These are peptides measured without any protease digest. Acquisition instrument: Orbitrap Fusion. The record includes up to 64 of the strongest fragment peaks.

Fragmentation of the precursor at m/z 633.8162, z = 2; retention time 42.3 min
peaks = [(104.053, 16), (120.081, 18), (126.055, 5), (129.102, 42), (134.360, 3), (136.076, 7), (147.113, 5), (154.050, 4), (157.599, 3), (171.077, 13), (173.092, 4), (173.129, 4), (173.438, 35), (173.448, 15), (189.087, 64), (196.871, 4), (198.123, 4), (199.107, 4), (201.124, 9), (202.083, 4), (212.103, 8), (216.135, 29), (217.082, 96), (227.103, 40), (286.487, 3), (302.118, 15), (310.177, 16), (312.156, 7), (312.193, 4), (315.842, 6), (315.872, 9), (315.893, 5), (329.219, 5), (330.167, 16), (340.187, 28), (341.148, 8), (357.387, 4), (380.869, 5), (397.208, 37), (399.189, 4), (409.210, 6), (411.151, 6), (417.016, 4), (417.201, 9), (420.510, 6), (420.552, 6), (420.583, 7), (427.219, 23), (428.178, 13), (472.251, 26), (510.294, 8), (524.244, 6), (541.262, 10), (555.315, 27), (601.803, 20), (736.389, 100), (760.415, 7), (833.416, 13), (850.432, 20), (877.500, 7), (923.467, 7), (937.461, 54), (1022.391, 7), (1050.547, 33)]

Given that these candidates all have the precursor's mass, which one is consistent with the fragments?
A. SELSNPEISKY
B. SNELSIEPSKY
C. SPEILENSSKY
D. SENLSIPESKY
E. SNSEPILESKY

A.

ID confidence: almost certain
Peak identities: y6 = 736.389 | b2 = 217.082 | a2 = 189.087 | y8 = 937.461 | int PE = 227.103 | y3 = 397.208 | y9 = 1050.547 | int SK = 216.135 | int PEI = 340.187 | int PEISK = 555.315 | int PEIS = 427.219 | y7 = 850.432 | b3 = 330.167 | y2 = 310.177 | int SNPE = 428.178 | int LS = 201.124 | b4 = 417.201 | y4 = 510.294 | int NP = 212.103 | int NPE = 341.148 | Y immonium = 136.076 | b3-H2O = 312.156 | int ISK = 329.219 | int SN = 202.083 | int PE-CO = 199.107 | int SK-H2O = 198.123 | b4-H2O = 399.189 | int LS-CO = 173.129